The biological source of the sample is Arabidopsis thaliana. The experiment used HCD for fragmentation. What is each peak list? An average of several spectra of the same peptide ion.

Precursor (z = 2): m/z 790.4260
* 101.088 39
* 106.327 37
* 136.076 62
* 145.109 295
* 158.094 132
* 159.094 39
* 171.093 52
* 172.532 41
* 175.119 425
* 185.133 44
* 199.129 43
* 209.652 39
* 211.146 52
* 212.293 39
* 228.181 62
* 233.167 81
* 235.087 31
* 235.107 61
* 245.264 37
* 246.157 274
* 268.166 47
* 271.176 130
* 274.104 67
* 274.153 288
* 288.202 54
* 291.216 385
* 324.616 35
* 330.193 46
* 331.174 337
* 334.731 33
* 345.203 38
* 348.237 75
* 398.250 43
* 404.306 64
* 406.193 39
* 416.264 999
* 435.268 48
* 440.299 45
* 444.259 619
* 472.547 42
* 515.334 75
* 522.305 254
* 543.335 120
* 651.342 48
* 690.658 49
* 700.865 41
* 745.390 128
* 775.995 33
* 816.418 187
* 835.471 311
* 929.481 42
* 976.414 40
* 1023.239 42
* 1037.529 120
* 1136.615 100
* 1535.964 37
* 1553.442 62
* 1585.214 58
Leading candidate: [+144.1021]-EGLVSDAIESFIR
Confidence: 99%
Other candidates: none found
Theoretical neutral mass: 1578.8375 Da
Stretches of unproven order: S5-D6
Peak identities: {"a3": 416.264, "b3": 444.259, "y1": 175.119, "b2": 331.174, "y7": 835.471, "tag ion": 145.109, "b1": 274.153, "a1": 246.157, "y4": 522.305, "b7": 816.418, "y1-NH3": 158.094, "y2-NH3": 271.176, "b6": 745.390, "b4": 543.335, "y9": 1037.529, "y10": 1136.615, "a4": 515.334, "int(SDA)": 274.104, "int(SF)": 235.107, "y2": 288.202, "y5": 651.342, "y3": 435.268, "int(AI)": 185.133, "y1-NH3 isotope": 159.094}